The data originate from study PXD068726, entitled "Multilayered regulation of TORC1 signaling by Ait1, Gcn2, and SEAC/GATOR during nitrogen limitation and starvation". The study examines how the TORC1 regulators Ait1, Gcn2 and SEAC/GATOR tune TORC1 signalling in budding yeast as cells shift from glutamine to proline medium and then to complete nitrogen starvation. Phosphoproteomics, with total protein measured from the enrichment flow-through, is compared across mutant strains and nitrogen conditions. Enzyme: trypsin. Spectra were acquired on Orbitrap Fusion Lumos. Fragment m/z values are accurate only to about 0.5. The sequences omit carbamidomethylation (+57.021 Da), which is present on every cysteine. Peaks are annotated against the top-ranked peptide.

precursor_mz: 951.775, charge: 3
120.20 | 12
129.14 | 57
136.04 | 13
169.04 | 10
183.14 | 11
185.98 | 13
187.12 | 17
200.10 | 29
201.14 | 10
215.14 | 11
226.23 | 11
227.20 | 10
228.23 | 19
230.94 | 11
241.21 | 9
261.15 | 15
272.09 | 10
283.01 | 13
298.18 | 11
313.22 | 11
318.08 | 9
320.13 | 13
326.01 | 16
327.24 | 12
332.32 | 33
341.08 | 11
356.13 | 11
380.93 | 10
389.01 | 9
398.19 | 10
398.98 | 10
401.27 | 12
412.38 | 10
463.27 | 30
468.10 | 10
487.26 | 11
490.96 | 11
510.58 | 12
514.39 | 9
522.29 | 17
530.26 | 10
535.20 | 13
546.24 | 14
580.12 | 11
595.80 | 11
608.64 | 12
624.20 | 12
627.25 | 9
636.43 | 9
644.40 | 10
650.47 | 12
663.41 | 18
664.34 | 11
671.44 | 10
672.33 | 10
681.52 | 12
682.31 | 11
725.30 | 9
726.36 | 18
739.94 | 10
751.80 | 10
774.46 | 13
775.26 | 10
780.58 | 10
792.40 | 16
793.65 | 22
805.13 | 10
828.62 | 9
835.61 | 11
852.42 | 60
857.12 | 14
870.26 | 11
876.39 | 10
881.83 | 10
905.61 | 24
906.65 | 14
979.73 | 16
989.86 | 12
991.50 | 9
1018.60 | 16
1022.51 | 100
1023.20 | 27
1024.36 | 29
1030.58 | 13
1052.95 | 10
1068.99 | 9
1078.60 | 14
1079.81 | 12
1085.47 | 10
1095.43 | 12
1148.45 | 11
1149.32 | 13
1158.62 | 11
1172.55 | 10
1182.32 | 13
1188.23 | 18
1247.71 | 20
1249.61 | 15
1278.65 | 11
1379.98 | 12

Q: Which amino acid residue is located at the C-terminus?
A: Lysine, written K.

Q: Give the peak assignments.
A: y1-H2O at 129.14, b2 at 228.23, y2 at 261.15, y3 at 332.32, y4 at 463.27, y6 at 663.41, b6 at 681.52, b13-H3PO4++ at 726.36, y7-H2O at 774.46, y7 at 792.40, b15-H2O++ at 852.42, y8 at 905.61, y8 isotope at 906.65, y9 at 1018.60, b18-H2O++ at 1022.51, b10-H3PO4 at 1078.60, y22++ at 1249.61

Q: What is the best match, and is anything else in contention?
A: NLKPDLNS(+79.97)DVEEDDGNLLESIMANK
Estimated confidence: 99%
Alternative assignments: -

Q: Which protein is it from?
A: rRNA biogenesis protein RRP36 (RRP36, Q12481), residues 7 to 31.

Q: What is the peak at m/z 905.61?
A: The peak at m/z 905.61 is assigned to y8, which represents the last 8 residues (LESIMANK), charge 1+.

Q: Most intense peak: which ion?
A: m/z: 1022.51 | Ion: b18-H2O++ | Description: the first 18 residues (NLKPDLNSDVEEDDGNLL), charge 2+ after loss of water

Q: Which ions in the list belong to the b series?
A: b2 and b6.